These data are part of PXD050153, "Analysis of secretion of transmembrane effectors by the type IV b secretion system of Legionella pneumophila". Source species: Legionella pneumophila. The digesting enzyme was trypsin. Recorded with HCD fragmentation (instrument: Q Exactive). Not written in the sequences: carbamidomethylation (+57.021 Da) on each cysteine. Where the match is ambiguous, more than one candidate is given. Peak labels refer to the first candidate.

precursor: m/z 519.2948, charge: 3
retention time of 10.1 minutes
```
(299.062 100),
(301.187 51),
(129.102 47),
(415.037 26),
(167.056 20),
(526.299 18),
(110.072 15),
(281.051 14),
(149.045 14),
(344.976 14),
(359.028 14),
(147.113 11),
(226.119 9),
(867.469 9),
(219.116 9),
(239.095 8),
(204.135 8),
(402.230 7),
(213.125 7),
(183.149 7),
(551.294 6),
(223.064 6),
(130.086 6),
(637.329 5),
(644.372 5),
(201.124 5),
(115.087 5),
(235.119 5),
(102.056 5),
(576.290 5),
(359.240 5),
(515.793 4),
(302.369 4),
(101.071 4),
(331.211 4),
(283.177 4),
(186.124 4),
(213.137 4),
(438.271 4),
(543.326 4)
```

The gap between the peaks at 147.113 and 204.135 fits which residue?
The gap equals 57.022 and corresponds to glycine (G), which has a residue mass of 57.021.

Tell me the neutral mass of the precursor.
It comes to 1554.863 Da, via (m/z − 1.00728) × 3.

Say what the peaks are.
147.113 (y1 +K), 204.135 (y2 +G), 301.187 (y3 +P), 526.299 (y5 +PQ), 867.469 (y8 +NVQ), 551.294 (y10^2+ +PH), 402.230 (b7^2+), 515.793 (b9^2+ +VQ), 129.102 (y1-18), 130.086 (y1-17), 186.124 (y2-18), 283.177 (y3-18), 637.329 (y6-17), 438.271 (b4-17), 576.290 (internal PHNVQ), 101.071 (imm Q), 110.072 (imm H)

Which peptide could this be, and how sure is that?
KVINPHNVQPQPGK
Probability: 99%

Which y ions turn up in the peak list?
y1, y2, y3, y5, y8 and y10.

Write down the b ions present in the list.
b7 and b9.

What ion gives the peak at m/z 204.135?
The identity of the m/z 204.135 peak is y2: the last 2 residues (GK), charge 1+.

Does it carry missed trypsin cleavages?
It contains 1, located after K1.